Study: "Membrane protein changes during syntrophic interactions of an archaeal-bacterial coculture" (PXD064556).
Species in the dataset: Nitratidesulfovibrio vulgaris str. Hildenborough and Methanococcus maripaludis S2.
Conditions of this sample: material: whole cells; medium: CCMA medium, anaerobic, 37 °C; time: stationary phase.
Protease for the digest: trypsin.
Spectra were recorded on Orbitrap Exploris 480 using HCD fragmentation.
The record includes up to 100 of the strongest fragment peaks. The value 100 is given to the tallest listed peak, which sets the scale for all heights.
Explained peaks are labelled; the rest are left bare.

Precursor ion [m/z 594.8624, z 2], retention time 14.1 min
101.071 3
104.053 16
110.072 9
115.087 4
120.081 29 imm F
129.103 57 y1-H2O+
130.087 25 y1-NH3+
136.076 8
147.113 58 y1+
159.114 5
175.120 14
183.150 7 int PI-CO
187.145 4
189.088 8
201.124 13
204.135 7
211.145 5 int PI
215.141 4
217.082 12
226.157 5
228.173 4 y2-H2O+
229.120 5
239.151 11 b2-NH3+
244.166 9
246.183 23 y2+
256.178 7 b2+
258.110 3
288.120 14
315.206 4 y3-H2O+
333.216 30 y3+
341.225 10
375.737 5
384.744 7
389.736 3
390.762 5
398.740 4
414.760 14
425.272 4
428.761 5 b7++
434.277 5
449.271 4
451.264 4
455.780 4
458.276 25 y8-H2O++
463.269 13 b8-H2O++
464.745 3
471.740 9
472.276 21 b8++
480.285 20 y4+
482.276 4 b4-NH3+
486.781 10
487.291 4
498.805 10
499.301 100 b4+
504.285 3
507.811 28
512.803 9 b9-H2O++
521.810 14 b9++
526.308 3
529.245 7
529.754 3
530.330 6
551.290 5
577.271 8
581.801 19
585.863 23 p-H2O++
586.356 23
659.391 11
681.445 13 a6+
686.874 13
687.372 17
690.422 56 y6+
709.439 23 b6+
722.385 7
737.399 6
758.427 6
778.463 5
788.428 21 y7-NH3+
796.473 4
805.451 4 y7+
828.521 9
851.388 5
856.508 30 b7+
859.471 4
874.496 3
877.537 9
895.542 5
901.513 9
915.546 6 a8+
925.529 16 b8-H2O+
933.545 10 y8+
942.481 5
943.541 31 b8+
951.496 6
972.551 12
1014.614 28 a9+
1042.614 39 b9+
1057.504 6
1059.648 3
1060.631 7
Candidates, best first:
1. VRKDPIFSVK (99%)
Modifications: none
Molecular formula: C55H93N15O14
Error: +6.4 ppm
Explained intensity: 60%
Bonds covered: 7 of 9
From protein: Aspartate-semialdehyde dehydrogenase (asd, Q6LXG0)
Neutral mass: 1187.710 Da
Probable second peptide in the scan: SEALEELNKR, 2+, precursor 594.82. Ions: 175.120 -> y1+, 217.082 -> b2+, 288.120 -> b3+, 659.391 -> y5+, 901.513 -> y7+, 972.551 -> y8+